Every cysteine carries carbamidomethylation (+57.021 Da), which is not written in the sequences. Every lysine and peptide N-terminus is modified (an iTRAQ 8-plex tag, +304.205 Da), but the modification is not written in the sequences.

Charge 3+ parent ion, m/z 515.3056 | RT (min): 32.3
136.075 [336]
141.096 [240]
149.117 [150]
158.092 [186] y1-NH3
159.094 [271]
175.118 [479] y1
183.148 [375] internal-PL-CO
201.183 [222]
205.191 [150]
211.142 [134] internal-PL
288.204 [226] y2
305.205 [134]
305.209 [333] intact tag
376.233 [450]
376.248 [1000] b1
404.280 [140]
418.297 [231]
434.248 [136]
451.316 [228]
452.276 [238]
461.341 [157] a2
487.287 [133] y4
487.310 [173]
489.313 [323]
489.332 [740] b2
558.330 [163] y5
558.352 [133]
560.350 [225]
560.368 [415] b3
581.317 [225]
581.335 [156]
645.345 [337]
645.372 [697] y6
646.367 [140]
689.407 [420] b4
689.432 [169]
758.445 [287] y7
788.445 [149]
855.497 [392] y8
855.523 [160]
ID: ALAEPLSAAQLR (99%)
Formula: C61[13C]7H118N19[15N]O20
Precursor error: -5.6 ppm
Residues the ladder does not order: A9-Q10

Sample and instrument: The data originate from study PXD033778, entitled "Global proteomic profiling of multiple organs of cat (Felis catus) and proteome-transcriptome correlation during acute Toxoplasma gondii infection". Organism: Felis catus. Tissue lysed in urea/thiourea, trypsin digestion, 8-plex iTRAQ labelling, SCX into 20 fractions, nanoLC on C18, TripleTOF 5600 data-dependent acquisition. Conditions of this sample: time: 7 days post-infection. Protease used: trypsin. The experiment used TripleTOF 5600 as its mass spectrometer.